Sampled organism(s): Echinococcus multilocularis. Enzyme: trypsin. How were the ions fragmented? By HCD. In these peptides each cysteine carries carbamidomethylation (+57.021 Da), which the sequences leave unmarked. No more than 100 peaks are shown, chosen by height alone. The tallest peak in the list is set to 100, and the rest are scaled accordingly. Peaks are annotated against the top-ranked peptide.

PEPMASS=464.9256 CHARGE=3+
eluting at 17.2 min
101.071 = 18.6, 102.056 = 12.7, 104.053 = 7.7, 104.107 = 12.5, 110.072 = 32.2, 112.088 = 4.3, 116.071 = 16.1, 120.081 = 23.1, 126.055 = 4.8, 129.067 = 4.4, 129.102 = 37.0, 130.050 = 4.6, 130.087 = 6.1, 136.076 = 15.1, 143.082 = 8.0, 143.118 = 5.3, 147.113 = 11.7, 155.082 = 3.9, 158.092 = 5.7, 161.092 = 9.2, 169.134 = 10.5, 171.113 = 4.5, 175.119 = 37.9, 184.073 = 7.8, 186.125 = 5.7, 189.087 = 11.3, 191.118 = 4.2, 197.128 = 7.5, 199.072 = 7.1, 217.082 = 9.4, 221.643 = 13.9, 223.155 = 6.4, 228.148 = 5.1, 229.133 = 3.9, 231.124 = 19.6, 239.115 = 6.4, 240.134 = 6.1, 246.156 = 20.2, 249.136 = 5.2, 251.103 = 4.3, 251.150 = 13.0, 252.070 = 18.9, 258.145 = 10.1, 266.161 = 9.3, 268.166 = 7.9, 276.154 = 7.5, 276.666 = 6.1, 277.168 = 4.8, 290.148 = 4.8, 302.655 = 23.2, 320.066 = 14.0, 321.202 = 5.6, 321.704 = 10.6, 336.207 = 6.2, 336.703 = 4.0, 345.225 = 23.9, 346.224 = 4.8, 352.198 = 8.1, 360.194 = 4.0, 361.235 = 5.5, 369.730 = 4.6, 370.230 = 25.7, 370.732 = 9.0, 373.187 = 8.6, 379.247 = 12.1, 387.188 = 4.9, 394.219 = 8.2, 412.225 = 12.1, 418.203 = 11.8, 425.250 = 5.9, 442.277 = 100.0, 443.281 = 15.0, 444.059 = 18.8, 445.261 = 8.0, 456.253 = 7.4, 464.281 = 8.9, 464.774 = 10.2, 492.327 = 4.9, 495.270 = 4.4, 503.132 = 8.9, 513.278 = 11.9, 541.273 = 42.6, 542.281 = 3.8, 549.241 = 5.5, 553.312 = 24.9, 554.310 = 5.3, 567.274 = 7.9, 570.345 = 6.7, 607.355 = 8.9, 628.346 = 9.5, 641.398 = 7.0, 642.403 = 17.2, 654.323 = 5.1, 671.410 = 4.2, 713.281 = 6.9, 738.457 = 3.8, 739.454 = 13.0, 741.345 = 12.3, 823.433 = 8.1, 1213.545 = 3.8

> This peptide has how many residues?
A total of 12 residues.

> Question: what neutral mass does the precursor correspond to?
1391.755 Da, the result of (m/z minus 1.00728) times 3.

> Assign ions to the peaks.
175.119: y1 +R
246.156: y2 +A
345.225: y3 +V
442.277: y4 +P
221.643: y4++
266.161: b2 +KH
379.247: b3 +L
492.327: b4 +L
607.355: b5 +D
823.433: b7 +TD
412.225: b7++
158.092: y1-NH3
228.148: y2-H2O
229.133: y2-NH3
425.250: y4-NH3
553.312: y5-NH3
249.136: b2-NH3
361.235: b3-H2O
268.166: int. PVA
101.071: Q immonium
110.072: H immonium
112.088: R-NH3 immonium
346.224: y3 isotope
443.281: y4 isotope
554.310: y5-NH3 isotope

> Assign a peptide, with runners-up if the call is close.
KHLLDTDQPVAR (prob. 0.99)

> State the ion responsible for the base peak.
At m/z 442.277 the ion is y4, which denotes the last 4 residues (PVAR), charge 1+.